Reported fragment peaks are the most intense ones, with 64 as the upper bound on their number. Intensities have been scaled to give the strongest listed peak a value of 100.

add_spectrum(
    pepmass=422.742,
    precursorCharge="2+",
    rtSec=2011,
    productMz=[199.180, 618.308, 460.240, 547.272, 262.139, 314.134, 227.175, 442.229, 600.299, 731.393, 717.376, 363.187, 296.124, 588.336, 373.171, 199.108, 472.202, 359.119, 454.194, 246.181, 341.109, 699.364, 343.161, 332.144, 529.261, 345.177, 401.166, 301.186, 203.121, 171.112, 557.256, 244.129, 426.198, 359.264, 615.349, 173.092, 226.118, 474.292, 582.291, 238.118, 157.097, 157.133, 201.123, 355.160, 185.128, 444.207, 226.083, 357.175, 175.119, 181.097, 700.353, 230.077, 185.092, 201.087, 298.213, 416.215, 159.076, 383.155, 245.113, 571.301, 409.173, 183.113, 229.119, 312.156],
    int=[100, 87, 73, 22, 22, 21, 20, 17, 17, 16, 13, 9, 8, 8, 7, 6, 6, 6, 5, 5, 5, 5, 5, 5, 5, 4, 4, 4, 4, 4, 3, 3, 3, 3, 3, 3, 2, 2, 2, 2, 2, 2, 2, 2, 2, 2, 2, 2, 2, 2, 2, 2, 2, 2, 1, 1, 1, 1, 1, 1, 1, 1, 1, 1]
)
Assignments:
262.139  y2
363.187  y3
460.240  y4
547.272  y5
618.308  y6
731.393  y7
227.175  b2
298.213  b3
244.129  y2-H2O
245.113  y2-NH3
345.177  y3-H2O
442.229  y4-H2O
529.261  y5-H2O
600.299  y6-H2O
199.180  a2
157.097  int(SP-CO)
157.133  int(IA-CO)
159.076  int(AS)
171.112  int(PT-CO)
181.097  int(PT-H2O)
185.092  int(SP)
185.128  int(IA)
199.108  int(PT)
296.124  int(PTD-H2O)
314.134  int(PTD)
357.175  int(ASPT)
401.166  int(SPTD)
Best match: LIASPTDK, 99%
PTMs: none
Monoisotopic mass: 843.4702 Da
Bonds covered: 6 of 7
Source protein: L-glutamate/L-aspartate-binding protein (PA1342, Q9I402)
Precursor neutral mass: 843.469 Da

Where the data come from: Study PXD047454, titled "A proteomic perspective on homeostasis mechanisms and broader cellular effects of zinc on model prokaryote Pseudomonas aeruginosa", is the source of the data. The sample derives from Pseudomonas aeruginosa PAO1. Recorded for this sample: material: cells; medium: M9 minimal medium; time: 16 h (mid-log phase). Protease used: trypsin. Which instrument? Q Exactive.